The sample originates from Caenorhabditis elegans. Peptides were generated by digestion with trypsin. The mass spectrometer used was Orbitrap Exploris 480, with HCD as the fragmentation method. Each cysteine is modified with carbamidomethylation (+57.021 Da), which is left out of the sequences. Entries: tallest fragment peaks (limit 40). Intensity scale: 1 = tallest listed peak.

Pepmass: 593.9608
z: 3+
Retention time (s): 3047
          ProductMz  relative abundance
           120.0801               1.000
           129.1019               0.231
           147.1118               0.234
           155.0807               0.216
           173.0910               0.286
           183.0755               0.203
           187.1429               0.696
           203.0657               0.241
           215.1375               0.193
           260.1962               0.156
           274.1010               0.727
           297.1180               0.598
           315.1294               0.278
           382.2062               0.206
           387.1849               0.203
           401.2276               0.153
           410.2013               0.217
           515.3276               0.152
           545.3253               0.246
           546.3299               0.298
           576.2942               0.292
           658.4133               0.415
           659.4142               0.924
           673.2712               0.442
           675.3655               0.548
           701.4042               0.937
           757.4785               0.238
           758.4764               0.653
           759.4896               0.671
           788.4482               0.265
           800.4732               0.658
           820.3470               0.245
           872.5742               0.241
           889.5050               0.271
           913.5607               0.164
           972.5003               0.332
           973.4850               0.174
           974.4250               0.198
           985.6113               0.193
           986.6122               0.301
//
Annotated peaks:
- y1 +K, 147.1118
- y5, 576.2942
- y6 +V, 675.3655
- y7 +L, 788.4482
- y8 +T, 889.5050
- b6, 673.2712
- b7 +F, 820.3470
- y1-18, 129.1019
- b9-18, 974.4250
- imm. F, 120.0801
ID: KADNDEFATLVNDLSK (very likely)
Calculated monoisotopic mass: 1778.8687 Da; Bonds covered: 7 of 15; Source protein: C-CAP/cofactor C-like domain-containing protein (cas-2, O02096); Location: 90-105; Neutral mass: 1778.861 Da; Residues whose order the peaks leave open: K1-E6, N12-S15